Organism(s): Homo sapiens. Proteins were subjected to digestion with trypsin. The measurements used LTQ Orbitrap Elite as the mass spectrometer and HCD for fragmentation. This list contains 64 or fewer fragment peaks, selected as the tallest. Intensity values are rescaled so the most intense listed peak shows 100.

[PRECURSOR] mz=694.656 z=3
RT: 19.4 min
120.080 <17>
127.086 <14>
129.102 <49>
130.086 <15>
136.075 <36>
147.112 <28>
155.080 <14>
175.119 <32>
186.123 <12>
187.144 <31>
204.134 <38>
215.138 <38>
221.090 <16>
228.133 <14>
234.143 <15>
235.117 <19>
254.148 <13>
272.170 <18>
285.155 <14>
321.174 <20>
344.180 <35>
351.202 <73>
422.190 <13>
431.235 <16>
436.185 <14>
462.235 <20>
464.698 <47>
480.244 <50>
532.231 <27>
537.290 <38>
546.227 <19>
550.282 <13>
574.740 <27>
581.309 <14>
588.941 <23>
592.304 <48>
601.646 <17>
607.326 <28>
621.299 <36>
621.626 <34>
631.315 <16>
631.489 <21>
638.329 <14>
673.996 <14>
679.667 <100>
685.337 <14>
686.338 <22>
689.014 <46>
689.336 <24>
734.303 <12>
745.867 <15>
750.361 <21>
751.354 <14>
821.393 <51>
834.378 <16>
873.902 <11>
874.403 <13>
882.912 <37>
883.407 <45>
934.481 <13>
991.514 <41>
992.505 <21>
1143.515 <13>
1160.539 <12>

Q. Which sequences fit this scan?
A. YGPPHETDGHGLAEATQSSK
Assignment confidence: confident, 99%

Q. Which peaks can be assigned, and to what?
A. y1 = 147.112; y2 = 234.143; y3 = 321.174; y5 = 550.282; y7 = 750.361; y8 = 821.393; y9 = 934.481; y10 = 991.514; y16(2+) = 834.378; y17(2+) = 882.912; y17(3+) = 588.941; b2 = 221.090; b10(2+) = 546.227; b11(2+) = 574.740; y1-H2O = 129.102; y1-NH3 = 130.086; y17-H2O(2+) = 873.902; y17-NH3(2+) = 874.403; immonium Y = 136.075; y17(2+) 13C = 883.407